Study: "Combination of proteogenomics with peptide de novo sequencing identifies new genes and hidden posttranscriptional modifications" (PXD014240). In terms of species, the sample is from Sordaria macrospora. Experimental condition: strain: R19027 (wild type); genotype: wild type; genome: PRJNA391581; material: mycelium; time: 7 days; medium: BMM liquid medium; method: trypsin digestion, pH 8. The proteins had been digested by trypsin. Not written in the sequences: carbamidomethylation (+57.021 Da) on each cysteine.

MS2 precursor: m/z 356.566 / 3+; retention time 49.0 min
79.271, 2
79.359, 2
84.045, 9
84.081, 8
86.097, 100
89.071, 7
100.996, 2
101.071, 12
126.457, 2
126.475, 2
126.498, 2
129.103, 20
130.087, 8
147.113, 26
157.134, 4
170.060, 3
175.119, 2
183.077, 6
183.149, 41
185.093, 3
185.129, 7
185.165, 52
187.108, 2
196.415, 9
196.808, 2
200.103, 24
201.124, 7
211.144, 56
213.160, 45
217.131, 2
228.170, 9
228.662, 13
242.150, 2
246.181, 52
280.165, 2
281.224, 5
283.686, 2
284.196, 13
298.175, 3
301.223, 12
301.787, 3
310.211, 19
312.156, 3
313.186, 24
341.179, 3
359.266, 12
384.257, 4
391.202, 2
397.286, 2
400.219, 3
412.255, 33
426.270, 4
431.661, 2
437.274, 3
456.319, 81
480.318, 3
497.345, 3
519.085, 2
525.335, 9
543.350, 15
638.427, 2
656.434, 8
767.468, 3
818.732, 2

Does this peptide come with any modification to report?
No, none.

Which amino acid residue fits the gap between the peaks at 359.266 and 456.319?
A gap of 97.053 fits proline (P), residue mass 97.053.

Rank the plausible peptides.
VLAQLSPIVK [near certain, 99%]

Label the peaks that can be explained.
imm(L/I) at 86.097 | y4 at 456.319 | int. PI at 211.144 | y2 at 246.181 | a2 at 185.165 | b2 at 213.160 | int. PI-CO at 183.149 | b4 at 412.255 | y1 at 147.113 | int. LAQ at 313.186 | int. AQ at 200.103 | y1-H2O at 129.103 | int. PIV at 310.211 | y5 at 543.350 | b3 at 284.196 | y4 2+ at 228.662 | y3 at 359.266 | imm(Q) at 101.071 | y2-H2O at 228.170 | b5 at 525.335 | imm(Q-NH3) at 84.045 | y6 at 656.434 | imm(K-NH3) at 84.081 | y1-NH3 at 130.087 | int. LA at 185.129 | int. LS at 201.124 | int. LA-CO at 157.134 | int. LAQL at 426.270 | int. LSP at 298.175 | a5 at 497.345 | y7-NH3 at 767.468 | int. AQLS at 400.219 | int. SP at 185.093 | y6-H2O at 638.427 | int. LSP-H2O at 280.165 | int. QL at 242.150

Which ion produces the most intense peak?
m/z 86.097 = imm(L/I); the immonium ion of leucine or isoleucine.

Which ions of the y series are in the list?
y1, y2, y3, y4, y5 and y6.